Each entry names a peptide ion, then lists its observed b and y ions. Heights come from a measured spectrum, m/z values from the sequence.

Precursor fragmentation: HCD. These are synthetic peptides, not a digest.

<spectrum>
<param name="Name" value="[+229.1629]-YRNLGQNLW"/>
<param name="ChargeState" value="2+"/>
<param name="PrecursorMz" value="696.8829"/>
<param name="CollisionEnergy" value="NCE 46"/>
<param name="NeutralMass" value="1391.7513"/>
<x>205.097 388.734 393.234 417.245 481.274 538.296 549.335 663.378 776.462 833.483 961.542 1075.585</x>
<y>666 100 633 433 633 333 400 266 333 999 500 500</y>
<label>"y1" "b4^2" "b1" "b5^2" "b6^2" "b7^2" "b2" "b3" "b4" "b5" "b6" "b7"</label>
</spectrum>

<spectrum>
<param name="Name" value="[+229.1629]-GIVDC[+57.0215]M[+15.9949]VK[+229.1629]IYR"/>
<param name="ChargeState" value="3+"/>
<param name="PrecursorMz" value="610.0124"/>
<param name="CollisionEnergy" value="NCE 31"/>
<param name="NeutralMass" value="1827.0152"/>
<x>175.119 287.192 338.182 400.276 404.766 451.266 454.300 499.344 607.833 614.371 665.346 689.385 714.881 745.927 774.402 808.524 827.459 921.437</x>
<y>290 50 40 100 50 40 40 100 759 999 20 180 20 130 80 20 190 30</y>
<label>"y1" "b1" "y2" "b2" "y4^2" "y3" "y5^2" "b3" "y7^2" "b4" "y8^2" "b8^2" "y9^2" "b9^2" "b5" "y4" "b10^2" "b6"</label>
</spectrum>

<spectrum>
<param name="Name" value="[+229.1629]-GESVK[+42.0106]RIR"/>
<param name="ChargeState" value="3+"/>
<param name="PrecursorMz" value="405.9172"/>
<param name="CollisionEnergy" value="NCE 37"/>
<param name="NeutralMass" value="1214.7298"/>
<x>175.119 222.656 287.192 288.203 400.759 416.234 444.304 464.774 465.280 503.266 602.335 772.440</x>
<y>859 30 130 280 450 579 40 509 200 999 180 50</y>
<label>"y1" "y3^2" "b1" "y2" "y6^2" "b2" "y3" "b6^2" "y7^2" "b3" "b4" "b5"</label>
</spectrum>

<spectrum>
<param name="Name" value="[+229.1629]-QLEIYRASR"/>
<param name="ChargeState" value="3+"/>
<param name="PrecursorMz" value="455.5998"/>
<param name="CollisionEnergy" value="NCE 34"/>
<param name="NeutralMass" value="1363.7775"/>
<x>175.119 245.148 262.151 326.680 333.188 358.229 383.222 447.743 471.313 489.289 504.285 516.806 552.324 595.840 600.355 713.440 765.437 876.503 894.479 1007.563</x>
<y>270 20 70 60 300 440 999 50 559 10 210 110 30 200 959 200 10 20 10 20</y>
<label>"y1" "y4^2" "y2" "y5^2" "y3" "b1" "y6^2" "y7^2" "b2" "y4" "y8^2" "b6^2" "b7^2" "b8^2" "b3" "b4" "y6" "b5" "y7" "y8"</label>
</spectrum>